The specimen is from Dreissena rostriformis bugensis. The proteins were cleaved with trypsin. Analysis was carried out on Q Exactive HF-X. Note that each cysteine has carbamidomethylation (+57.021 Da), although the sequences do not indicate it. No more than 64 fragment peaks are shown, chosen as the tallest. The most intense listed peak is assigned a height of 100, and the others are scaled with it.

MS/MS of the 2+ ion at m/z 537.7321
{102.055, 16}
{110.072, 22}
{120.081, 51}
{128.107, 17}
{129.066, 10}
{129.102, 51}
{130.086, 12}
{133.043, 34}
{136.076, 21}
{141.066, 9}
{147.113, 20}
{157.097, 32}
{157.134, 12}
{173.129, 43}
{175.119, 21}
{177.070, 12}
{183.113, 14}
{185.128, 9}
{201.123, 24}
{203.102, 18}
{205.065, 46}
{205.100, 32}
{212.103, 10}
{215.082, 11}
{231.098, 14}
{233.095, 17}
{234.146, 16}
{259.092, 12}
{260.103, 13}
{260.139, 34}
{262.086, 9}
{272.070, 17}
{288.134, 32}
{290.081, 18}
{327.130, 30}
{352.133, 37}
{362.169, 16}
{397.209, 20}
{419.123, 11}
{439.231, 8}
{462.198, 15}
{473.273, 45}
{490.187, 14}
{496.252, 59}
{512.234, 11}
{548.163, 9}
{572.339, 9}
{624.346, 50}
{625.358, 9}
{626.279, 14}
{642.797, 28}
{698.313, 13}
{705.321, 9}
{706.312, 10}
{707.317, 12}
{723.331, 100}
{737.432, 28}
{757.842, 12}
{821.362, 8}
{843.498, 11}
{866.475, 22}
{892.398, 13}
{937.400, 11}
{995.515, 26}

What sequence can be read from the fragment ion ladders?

Precursor m/z 537.7321 at 2+ works out to 1073.450 Da neutral mass.

y series | from C-terminus | start H2O + H+ (19.018):
y1 147.113: +128.095 = K
y2 234.146: +87.033 = S
y3 397.209: +163.063 = Y
y4 512.234: +115.025 = D
y5 626.279: +114.045 = N
y6 723.331: +97.052 = P
End of the y ladder to MH+: 351.13 = residues left unassigned

Series: b; read from: N-terminus; start: a proton (1.007):
b2 205.065: +204.058 = a mass that would fit G + M(+15.99)
b3 352.133: +147.068 = F

Result: <204.058>FPNDYSK, incomplete where a mass is shown.

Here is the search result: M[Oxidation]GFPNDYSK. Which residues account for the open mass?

M[Oxidation]G accounts for the 204.058 gap (calc. 204.057).
Calculated mass 1073.449 Da; observed 1073.450 Da.

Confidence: 99%
Matched peaks: 147.113 -> y1 +K, 234.146 -> y2 +S, 397.209 -> y3 +Y, 512.234 -> y4 +D, 626.279 -> y5 +N, 723.331 -> y6 +P, 362.169 -> y6 2+, 205.065 -> b2 +M[Oxidation]G, 352.133 -> b3 +F, 129.102 -> y1-H2O, 130.086 -> y1-NH3, 705.321 -> y6-H2O, 706.312 -> y6-NH3, 141.066 -> b2-CH4SO, 288.134 -> b3-CH4SO, 177.070 -> a2, 327.130 -> int(PND), 120.081 -> F immonium, 136.076 -> Y immonium
Likely also present: VTECEEEIKGYTR, 3+, precursor 538.59. Ions: 175.119 -> y1, 201.123 -> b2, 439.231 -> y3, 496.252 -> y4, 624.346 -> y5, 737.432 -> y6, 866.475 -> y7, 995.515 -> y8